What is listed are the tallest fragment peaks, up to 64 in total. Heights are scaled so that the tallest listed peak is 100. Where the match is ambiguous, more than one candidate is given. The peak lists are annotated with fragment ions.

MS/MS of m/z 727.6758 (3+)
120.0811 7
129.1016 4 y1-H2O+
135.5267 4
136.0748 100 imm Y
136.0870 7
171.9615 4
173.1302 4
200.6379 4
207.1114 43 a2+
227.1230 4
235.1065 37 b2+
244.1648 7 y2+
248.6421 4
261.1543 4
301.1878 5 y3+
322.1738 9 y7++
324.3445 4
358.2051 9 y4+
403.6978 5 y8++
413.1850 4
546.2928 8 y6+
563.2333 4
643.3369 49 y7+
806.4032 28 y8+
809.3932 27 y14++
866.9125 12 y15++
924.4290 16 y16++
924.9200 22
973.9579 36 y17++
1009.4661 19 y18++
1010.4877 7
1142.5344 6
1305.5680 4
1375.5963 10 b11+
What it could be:
1) YAVDDYREYTVYPTSGGPK | firm, 99%
Molecular formula: C99H141N23O33
Calculated mass: 2180.0062 Da
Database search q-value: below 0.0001
Species: Caenorhabditis elegans
Stretches of unproven order: Y6-V11, T14-S15, P18-K19

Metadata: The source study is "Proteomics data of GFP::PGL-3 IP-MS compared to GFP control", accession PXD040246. The analysed material came from Caenorhabditis elegans. Conditions of this sample: material: embryos; treatment: heat stress (26 °C); extract: GFP-Trap immunoprecipitation. Protein digestion was performed with trypsin. The instrument was Orbitrap Exploris 480, and the fragmentation method was HCD.